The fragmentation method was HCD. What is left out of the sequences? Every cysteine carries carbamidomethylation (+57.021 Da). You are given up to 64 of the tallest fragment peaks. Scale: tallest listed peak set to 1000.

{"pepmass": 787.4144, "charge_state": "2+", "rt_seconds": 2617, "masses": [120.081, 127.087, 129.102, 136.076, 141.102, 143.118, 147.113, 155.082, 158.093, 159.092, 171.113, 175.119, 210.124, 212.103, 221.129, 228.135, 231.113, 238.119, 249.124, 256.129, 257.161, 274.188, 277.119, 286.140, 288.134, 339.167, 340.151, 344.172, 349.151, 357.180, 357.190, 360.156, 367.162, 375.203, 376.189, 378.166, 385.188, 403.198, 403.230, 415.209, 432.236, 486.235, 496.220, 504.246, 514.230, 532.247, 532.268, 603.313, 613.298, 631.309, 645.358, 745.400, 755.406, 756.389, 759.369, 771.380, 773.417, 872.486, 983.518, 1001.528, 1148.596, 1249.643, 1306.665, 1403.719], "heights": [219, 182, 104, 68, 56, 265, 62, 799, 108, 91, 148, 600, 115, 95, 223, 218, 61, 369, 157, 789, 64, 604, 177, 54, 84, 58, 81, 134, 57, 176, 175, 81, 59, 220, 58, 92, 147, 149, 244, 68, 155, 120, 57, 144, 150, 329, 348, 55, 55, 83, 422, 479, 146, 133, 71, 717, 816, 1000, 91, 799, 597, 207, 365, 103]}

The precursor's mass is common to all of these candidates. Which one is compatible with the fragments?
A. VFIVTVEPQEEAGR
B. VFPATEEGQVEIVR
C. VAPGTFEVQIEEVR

C; VAPGTFEVQIEEVR. How many b and y ions does each candidate match? 1 for A, 2 for B and 13 for C.

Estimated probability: 0.99
Peaks accounted for:
* 120.081 = F immonium
* 127.087 = internal PG-CO
* 143.118 = a2
* 155.082 = internal PG
* 158.093 = y1-NH3
* 171.113 = b2
* 175.119 = y1
* 221.129 = internal TF-CO
* 228.135 = internal VQ
* 231.113 = internal TF-H2O
* 238.119 = internal PGT-H2O
* 249.124 = internal TF
* 256.129 = internal PGT
* 257.161 = y2-NH3
* 274.188 = y2
* 277.119 = internal FE
* 339.167 = internal EVQ-H2O
* 357.180 = internal EVQ
* 360.156 = internal TFE-H2O
* 376.189 = internal FEV
* 378.166 = internal TFE
* 403.198 = internal PGTF
* 403.230 = y3
* 504.246 = internal FEVQ
* 532.268 = y4
* 631.309 = internal PGTFEV
* 645.358 = y5
* 755.406 = y6-H2O
* 756.389 = y6-NH3
* 773.417 = y6
* 872.486 = y7
* 983.518 = y8-H2O
* 1001.528 = y8
* 1148.596 = y9
* 1249.643 = y10
* 1306.665 = y11
* 1403.719 = y12